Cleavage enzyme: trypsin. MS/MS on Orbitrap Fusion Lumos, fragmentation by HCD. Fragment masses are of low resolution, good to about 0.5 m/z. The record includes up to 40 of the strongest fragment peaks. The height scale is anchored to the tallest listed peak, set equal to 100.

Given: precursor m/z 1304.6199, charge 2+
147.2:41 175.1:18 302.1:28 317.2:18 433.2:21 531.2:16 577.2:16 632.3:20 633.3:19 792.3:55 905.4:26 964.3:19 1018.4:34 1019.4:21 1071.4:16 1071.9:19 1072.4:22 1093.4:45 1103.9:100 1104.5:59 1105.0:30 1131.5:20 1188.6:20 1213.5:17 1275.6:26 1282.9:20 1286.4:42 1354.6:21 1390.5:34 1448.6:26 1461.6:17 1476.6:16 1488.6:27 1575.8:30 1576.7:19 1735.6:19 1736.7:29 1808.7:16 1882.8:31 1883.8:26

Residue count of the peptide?
The peptide is 23 residues long.

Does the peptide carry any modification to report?
Yes. Mods: carbamidomethylation on C8 and carbamidomethylation on C17.

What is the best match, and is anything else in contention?
TTTFFQFC[+57.0215]NADSGILLC[+57.0215]TDVAAR - 90%

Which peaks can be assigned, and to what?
{"317.2": "y3", "531.2": "y5", "632.3": "y6", "792.3": "y7", "905.4": "y8", "1018.4": "y9", "1131.5": "y10", "1188.6": "y11", "1275.6": "y12", "1390.5": "y13", "1461.6": "y14", "1575.8": "y15", "1735.6": "y16", "1882.8": "y17", "433.2": "b4-18", "175.1": "y1 or a2", "1019.4": "y9 isotope", "1576.7": "y15 isotope", "1883.8": "y17 isotope"}